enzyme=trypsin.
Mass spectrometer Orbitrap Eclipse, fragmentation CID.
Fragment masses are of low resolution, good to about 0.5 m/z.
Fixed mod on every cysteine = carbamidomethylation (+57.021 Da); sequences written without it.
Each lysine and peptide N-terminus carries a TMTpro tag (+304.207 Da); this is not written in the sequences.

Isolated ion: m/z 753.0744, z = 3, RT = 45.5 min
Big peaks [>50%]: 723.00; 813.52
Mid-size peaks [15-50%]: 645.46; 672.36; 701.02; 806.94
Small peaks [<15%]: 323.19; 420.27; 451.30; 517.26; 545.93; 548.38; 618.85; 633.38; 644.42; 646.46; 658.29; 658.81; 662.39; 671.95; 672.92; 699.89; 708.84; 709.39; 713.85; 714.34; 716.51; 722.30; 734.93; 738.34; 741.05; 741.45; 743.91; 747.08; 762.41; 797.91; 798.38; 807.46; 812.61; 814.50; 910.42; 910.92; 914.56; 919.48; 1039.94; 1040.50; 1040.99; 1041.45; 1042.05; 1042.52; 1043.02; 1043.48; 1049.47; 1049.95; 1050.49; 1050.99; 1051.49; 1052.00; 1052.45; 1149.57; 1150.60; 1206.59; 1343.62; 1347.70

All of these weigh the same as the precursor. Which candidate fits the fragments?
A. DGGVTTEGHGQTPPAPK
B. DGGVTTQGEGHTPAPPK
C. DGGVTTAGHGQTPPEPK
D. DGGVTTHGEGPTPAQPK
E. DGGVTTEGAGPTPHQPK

Best fit: B

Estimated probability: 0.99
Explained peaks: {"323.19": "y3++", "420.27": "b1", "451.30": "y1", "548.38": "y2", "633.38": "b4", "645.46": "y3", "646.46": "y3 13C", "672.36": "b11++", "713.85": "b12-H2O++", "716.51": "y4", "723.00": "b12++", "797.91": "b14-H2O++", "806.94": "b14++", "813.52": "y5", "814.50": "y5 13C", "914.56": "y6", "919.48": "y16++", "1149.57": "b9", "1150.60": "b9 13C", "1206.59": "b10", "1343.62": "b11"}